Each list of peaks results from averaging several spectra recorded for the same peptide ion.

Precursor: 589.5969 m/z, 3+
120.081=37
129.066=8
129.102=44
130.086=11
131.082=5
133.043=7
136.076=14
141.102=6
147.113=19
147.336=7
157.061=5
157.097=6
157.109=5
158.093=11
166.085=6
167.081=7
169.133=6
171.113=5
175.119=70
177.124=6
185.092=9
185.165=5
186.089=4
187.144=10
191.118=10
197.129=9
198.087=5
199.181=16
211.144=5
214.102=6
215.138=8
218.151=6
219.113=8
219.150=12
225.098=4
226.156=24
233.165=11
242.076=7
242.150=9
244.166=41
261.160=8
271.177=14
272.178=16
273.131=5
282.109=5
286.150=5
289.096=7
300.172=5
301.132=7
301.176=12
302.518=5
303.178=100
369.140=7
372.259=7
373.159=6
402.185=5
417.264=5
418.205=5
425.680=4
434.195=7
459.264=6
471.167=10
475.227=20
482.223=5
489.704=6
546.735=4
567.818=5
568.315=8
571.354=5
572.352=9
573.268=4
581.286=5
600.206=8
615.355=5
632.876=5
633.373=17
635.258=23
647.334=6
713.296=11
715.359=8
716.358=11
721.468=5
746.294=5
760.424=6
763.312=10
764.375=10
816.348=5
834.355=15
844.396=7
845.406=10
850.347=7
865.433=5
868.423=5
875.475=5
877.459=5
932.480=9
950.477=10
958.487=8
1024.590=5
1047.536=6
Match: IFNADGSEVAQC(+57.02)GN(+0.98)GAR (prob. 99%)
Mods: carbamidomethylation on C12 and deamidation on N14
Formula: C71H111N23O28S
Calculated mass: 1765.7690 Da
Species: Escherichia coli
Order not shown by the fragments: I1-F2, N3-A10, G15-A16
Ion assignments:
y1: 175.119
y3: 303.178
y4: 418.205
y5: 475.227
y6: 635.258
y7: 763.312
b2: 261.160
y1-H2O: 157.109
y1-NH3: 158.093
y3-NH3: 286.150
y7-NH3: 746.294
b8-H2O: 816.348
a2: 233.165
immonium F: 120.081
immonium C(cam): 133.043

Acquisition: The sample was sourced from Escherichia coli. MS2 fragmentation method: HCD.